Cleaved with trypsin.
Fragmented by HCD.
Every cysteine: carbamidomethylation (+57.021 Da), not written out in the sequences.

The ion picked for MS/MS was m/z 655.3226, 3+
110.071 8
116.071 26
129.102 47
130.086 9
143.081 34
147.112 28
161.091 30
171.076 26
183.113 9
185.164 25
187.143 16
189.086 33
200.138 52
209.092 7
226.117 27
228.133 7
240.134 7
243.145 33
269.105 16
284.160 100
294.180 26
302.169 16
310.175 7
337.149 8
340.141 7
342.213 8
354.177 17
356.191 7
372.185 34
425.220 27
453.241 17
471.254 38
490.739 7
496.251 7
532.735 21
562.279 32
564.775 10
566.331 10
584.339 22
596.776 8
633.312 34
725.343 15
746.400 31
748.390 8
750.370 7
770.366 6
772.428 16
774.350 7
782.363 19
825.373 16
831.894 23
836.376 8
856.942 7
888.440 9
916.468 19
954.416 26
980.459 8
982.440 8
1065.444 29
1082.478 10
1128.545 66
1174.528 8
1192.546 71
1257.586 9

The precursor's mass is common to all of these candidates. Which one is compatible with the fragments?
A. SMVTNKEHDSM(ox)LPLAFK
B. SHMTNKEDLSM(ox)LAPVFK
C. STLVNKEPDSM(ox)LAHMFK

Best fit: C

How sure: 99%
Fragment annotation: 284.160 [b(3)-H2O] | 1192.546 [y(10)] | 1128.545 [y(10)-CH4SO] | 129.102 [y(1)-H2O] | 471.254 [internal VNKE] | 372.185 [internal NKE] | 633.312 [y(5)] | 189.086 [b(2)] | 243.145 [internal NK] | 562.279 [y(4)] | 746.400 [y(6)] | 161.091 [a(2)] | 147.112 [y(1)] | 425.220 [y(3)] | 294.180 [y(2)] | 171.076 [b(2)-H2O] | 831.894 [y(14)++] | 782.363 [y(13)++] | 916.468 [y(8)-CH4SO] | 354.177 [internal NKE-H2O] | 269.105 [internal HM] | 772.428 [b(7)] | 302.169 [b(3)] | 725.343 [y(12)++] | 564.775 [y(10)-CH4SO++] | 1257.586 [y(11)-CH4SO] | 888.440 [y(15)++] | 130.086 [y(1)-NH3] | 342.213 [internal VNK] | 110.071 [imm. H] | 596.776 [y(10)++] | 1174.528 [y(10)-H2O] | 980.459 [y(8)] | 340.141 [internal AHM] | 490.739 [y(8)++] | 750.370 [y(13)-CH4SO++] | 770.366 [b(14)++]